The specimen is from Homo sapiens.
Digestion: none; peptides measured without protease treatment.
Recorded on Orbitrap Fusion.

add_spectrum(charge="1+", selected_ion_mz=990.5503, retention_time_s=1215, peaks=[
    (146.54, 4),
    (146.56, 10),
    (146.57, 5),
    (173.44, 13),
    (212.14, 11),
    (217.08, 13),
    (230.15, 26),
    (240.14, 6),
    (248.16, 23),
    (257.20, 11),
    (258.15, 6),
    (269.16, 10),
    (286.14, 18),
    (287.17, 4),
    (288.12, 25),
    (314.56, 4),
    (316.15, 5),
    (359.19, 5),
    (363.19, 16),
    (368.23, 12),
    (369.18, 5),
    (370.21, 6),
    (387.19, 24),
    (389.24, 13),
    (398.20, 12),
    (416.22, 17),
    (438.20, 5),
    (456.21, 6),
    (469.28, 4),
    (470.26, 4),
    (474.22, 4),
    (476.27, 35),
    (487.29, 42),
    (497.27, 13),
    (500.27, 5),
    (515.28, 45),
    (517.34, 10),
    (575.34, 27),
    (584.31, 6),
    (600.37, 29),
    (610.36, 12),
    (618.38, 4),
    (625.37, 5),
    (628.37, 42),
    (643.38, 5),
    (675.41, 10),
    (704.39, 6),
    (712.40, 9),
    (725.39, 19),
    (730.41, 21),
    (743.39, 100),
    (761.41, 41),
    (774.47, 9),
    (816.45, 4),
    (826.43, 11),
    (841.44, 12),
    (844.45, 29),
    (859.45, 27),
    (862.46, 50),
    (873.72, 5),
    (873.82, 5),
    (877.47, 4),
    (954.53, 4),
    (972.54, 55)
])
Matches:
* KTGEVLDTK - 0.99
PTMs: none
Theoretical neutral mass: 989.5393 Da
Cleavages seen: 8 of 8
Taxon: Homo sapiens
Precursor neutral mass: 989.543 Da
Ion assignments: {"248.16": "y2", "363.19": "y3", "476.27": "y4", "575.34": "y5", "704.39": "y6", "761.41": "y7", "862.46": "y8", "230.15": "b2", "287.17": "b3", "416.22": "b4", "515.28": "b5", "628.37": "b6", "743.39": "b7", "844.45": "b8", "398.20": "b4-H2O", "497.27": "b5-H2O", "610.36": "b6-H2O", "725.39": "b7-H2O", "826.43": "b8-H2O", "487.29": "a5", "600.37": "a6", "972.54": "precursor-H2O", "217.08": "int DT", "286.14": "int GEV", "288.12": "int TGE", "387.19": "int TGEV"}